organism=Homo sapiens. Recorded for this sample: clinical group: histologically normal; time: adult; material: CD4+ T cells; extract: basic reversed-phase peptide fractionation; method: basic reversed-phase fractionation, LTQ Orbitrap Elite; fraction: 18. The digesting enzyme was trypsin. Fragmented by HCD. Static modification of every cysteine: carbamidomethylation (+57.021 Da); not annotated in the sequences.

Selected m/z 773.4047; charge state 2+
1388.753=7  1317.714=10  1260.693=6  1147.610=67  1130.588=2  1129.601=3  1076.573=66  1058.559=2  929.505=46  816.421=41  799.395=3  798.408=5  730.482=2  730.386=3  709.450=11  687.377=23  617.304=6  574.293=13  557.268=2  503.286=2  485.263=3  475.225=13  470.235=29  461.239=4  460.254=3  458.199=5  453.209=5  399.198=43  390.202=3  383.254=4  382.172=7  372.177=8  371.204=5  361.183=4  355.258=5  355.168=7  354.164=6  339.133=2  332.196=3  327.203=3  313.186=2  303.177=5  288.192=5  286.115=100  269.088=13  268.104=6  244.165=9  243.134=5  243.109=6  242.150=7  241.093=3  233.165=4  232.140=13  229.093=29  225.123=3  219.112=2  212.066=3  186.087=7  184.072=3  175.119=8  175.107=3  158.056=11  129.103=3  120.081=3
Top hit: [Carbamyl]-NAGLAFIELVNEGR
Certainty: 99%
Mods: carbamylation on the N-terminus
Molecular formula: C67H108N20O22
Calculated monoisotopic mass: 1544.7947 Da
Mass error: +0.1 ppm
Bond coverage: 13 of 13
Species: Homo sapiens
Marked peaks:
mz,ion
175.119,y1
232.140,y2
361.183,y3
475.225,y4
574.293,y5
687.377,y6
816.421,y7
929.505,y8
1076.573,y9
1147.610,y10
1260.693,y11
1317.714,y12
1388.753,y13
158.056,b1
229.093,b2
286.115,b3
399.198,b4
470.235,b5
617.304,b6
730.386,b7
458.199,y4-NH3
557.268,y5-NH3
798.408,y7-H2O
799.395,y7-NH3
1058.559,y9-H2O
1129.601,y10-H2O
1130.588,y10-NH3
212.066,b2-NH3
268.104,b3-H2O
269.088,b3-NH3
382.172,b4-NH3
453.209,b5-NH3
371.204,a4
219.112,int AF
225.123,int IE-H2O
242.150,int AGL
243.134,int IE
313.186,int AGLA
327.203,int LVN
332.196,int LAF
390.202,int FIE
461.239,int AFIE
503.286,int FIEL
120.081,imm. F